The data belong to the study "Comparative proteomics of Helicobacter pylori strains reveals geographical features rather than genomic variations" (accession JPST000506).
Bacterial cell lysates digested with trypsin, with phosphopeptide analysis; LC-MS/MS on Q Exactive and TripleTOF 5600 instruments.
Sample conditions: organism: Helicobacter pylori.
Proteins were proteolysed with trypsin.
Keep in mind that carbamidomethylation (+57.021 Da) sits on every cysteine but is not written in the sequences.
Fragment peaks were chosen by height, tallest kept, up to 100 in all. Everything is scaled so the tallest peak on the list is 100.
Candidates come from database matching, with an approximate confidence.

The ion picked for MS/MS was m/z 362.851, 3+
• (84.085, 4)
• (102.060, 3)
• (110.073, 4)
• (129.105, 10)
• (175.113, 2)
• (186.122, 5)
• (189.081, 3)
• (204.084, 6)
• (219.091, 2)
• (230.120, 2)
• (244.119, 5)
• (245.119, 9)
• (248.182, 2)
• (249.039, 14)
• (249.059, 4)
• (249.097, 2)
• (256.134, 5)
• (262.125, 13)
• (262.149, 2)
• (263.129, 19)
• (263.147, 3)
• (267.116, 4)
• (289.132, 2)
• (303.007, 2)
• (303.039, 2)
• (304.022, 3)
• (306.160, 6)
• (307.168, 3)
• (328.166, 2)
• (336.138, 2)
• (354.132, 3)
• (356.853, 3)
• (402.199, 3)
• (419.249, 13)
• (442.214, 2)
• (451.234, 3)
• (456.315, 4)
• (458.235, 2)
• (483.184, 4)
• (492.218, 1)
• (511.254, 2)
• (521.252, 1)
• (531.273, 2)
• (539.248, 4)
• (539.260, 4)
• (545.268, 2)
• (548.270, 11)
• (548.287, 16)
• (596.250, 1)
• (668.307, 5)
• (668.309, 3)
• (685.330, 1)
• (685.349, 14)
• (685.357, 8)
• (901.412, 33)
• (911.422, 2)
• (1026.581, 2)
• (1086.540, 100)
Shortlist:
  GKSEHEIMR (confidence 95%)
Modifications: none
Molecular formula: C44H75N15O15S
Monoisotopic mass: 1085.5288 Da
Explained intensity: 56%
Bond coverage: 5 of 8
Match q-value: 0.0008
Taxon: Helicobacter pylori
Labelled peaks: 110.073: immonium H, 186.122: b2, 256.134: b3-17, 289.132: y2-17, 306.160: y2, 356.853: prec-18^3, 402.199: b4, 419.249: y3, 442.214: y7-18^2, 483.184: internal SEHE, 521.252: b5-18, 539.260: b5, 548.287: y4, 668.307: b6, 668.309: y5-17, 685.349: y5, 901.412: y7, 1086.540: prec